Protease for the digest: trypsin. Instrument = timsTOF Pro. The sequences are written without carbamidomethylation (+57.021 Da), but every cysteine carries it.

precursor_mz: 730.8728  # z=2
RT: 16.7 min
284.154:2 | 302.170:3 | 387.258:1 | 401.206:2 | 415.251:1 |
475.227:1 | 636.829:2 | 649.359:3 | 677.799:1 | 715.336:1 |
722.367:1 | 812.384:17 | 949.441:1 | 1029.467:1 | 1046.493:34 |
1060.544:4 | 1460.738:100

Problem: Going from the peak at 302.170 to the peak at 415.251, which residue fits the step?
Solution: The residue mass of leucine or isoleucine (L/I) is 113.084, which matches the gap of 113.081.

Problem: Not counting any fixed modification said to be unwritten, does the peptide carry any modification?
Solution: No, there is none to report.

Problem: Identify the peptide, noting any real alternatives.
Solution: TSLLPHPQADEPR
Est. probability: 99%

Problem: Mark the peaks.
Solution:
b3-H2O: 284.154
b3: 302.170
a4: 387.258
y3: 401.206
b4: 415.251
y8^2+: 475.227
y11^2+: 636.829
b6: 649.359
y6: 715.336
parent-NH3^2+: 722.367
y7: 812.384
y8: 949.441
y9-NH3: 1029.467
y9: 1046.493
b10: 1060.544
parent: 1460.738